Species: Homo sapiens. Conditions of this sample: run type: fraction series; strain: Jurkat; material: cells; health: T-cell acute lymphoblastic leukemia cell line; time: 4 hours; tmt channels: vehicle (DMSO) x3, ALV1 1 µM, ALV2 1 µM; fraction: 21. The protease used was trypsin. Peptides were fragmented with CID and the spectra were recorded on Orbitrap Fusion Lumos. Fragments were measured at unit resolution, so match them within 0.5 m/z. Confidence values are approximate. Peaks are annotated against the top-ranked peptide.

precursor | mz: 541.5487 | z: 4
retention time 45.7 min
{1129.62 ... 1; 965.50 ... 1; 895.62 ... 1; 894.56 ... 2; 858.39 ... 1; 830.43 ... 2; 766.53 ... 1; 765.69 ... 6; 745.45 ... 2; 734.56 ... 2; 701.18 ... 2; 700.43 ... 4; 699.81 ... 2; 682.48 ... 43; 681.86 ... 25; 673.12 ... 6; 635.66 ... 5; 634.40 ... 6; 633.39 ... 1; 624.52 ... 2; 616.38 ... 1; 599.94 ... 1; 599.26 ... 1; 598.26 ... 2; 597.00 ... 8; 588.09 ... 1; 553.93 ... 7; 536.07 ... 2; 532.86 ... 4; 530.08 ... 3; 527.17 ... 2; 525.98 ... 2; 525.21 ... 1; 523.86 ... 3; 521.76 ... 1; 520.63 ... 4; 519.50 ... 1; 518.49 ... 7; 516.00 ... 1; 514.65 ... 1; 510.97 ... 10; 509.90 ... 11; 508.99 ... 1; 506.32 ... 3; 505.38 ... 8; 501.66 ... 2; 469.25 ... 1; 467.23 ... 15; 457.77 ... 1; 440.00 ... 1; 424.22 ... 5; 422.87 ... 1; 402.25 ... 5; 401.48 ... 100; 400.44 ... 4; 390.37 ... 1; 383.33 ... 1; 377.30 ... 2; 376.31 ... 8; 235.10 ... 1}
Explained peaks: {"376.31": "y(1) +K[TMT6plex]", "505.38": "y(2) +E", "634.40": "y(3) +E", "681.86": "y(9)++", "401.48": "b(3)++ +[TMT6plex]-VK[TMT6plex]D", "518.49": "b(5)++ +PH", "400.44": "b(6)+++ +Y", "635.66": "b(7)++ +A", "699.81": "b(8)++ +E", "467.23": "b(8)+++", "377.30": "y(1) isotope", "506.32": "y(2) isotope"}
First choice: [TMT6plex]-VK[TMT6plex]DPHYAEMEEK[TMT6plex] 99%
PTMs: a TMT 6/10/11-plex tag on the N-terminus, a TMT 6/10/11-plex tag on K2 and a TMT 6/10/11-plex tag on K12; Calculated mass: 2162.1650 Da; Matched intensity: 53%; Cleavages seen: 8 of 11; Source protein: Chromodomain-helicase-DNA-binding protein 3 (CHD3, Q12873); Protein positions: 609-620; Protein's organism: Homo sapiens; Order not fixed by the main ion series: V1-D3, P4-H5